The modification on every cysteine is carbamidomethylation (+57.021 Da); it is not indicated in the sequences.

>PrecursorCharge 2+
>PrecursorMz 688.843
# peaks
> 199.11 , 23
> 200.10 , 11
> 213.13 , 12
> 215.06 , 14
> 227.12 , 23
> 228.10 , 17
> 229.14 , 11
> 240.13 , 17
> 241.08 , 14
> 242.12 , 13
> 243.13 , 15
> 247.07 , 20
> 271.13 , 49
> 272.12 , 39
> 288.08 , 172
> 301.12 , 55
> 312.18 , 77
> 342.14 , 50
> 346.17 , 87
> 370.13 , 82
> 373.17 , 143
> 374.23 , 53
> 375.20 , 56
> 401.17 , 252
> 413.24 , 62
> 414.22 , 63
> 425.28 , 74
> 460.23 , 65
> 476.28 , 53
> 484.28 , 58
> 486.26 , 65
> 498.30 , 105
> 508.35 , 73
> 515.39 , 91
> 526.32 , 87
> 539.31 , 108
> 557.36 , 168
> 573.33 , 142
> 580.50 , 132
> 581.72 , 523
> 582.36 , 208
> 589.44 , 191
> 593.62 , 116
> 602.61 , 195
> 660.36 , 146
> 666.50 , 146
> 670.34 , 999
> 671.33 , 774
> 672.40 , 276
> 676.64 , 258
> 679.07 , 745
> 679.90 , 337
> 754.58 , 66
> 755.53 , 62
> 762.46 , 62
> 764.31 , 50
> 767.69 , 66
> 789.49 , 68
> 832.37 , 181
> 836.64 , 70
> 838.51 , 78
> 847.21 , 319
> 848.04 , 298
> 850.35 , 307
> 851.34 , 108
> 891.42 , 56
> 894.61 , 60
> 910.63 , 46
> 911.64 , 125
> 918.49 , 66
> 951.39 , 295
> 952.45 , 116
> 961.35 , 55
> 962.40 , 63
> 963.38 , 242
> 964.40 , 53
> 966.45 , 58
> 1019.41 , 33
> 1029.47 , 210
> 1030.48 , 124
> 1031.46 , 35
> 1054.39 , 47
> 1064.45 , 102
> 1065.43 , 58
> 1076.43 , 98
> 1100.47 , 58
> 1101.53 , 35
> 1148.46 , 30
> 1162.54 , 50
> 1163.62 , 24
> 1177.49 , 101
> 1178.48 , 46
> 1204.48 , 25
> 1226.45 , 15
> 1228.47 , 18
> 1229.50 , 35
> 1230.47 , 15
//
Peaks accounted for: 486.26 = y4, 557.36 = y5, 832.37 = y7, 963.38 = y8, 1076.43 = y9, 1204.48 = y10, 301.12 = b3, 414.22 = b4, 891.42 = b8, 1054.39 = b9, 1226.45 = b11, 964.40 = y8 M+1
Assignment: TAQIMFQAYGDK(+4.03), 0.60; or another sequence or form, 0.40
Neutral mass: 1375.671 Da

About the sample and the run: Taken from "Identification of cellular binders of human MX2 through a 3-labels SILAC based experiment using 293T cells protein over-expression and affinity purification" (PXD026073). The material is from Homo sapiens. Conditions of this sample: strain: 293T; material: cell lysate; extract: streptavidin affinity purification. The proteins underwent trypsin digestion. Instrument: LTQ Orbitrap Velos. Fragment m/z values are accurate only to about 0.5.